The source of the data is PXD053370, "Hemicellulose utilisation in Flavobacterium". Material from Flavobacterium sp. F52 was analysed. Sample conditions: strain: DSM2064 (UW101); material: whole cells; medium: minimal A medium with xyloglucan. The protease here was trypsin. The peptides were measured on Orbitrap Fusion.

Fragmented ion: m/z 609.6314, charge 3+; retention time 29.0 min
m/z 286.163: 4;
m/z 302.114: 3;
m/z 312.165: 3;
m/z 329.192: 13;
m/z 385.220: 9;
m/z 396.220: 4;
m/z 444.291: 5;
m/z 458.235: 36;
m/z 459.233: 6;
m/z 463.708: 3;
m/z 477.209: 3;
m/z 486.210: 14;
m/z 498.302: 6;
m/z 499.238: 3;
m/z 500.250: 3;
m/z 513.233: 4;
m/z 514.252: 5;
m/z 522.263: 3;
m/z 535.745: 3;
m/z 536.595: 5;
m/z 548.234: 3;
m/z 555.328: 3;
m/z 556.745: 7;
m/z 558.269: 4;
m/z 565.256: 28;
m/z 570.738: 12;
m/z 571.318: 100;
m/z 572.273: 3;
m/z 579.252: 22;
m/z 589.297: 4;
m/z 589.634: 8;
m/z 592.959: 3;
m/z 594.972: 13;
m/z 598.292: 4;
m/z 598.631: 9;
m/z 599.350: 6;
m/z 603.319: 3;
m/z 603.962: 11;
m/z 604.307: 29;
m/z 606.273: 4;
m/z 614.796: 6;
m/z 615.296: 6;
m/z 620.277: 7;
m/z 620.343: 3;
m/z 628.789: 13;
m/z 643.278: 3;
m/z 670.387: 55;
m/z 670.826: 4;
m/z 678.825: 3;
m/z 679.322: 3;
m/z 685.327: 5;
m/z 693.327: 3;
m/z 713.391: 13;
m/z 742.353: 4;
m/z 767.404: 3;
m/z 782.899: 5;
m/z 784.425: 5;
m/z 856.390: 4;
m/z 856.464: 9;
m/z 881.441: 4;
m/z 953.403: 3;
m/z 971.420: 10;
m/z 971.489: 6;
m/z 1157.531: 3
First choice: FDHKDVNDWVIEGPR - 99%
Modified residues: none | Chemical formula: C82H119N23O25 | Theoretical neutral mass: 1825.8747 Da | Error: -1.3 ppm | Share of listed intensity explained: 59% | Bond coverage: 9 of 14 | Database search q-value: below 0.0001 | Observed mass: 1825.872 Da
Fragment assignments:
- y5++, 286.163
- int(DW), 302.114
- y3-NH3, 312.165
- y3, 329.192
- y4, 458.235
- b8-H2O++, 477.209
- b8++, 486.210
- y13+++, 522.263
- b9-NH3++, 570.738
- y5, 571.318
- b9++, 579.252
- precursor-NH3+++, 603.962
- b10-NH3++, 620.277
- b10++, 628.789
- b5, 643.278
- y6, 670.387
- b11++, 685.327
- b6, 742.353
- y13++, 782.899
- b7, 856.390
- y7, 856.464
- b8-H2O, 953.403
- b8, 971.420
- y8, 971.489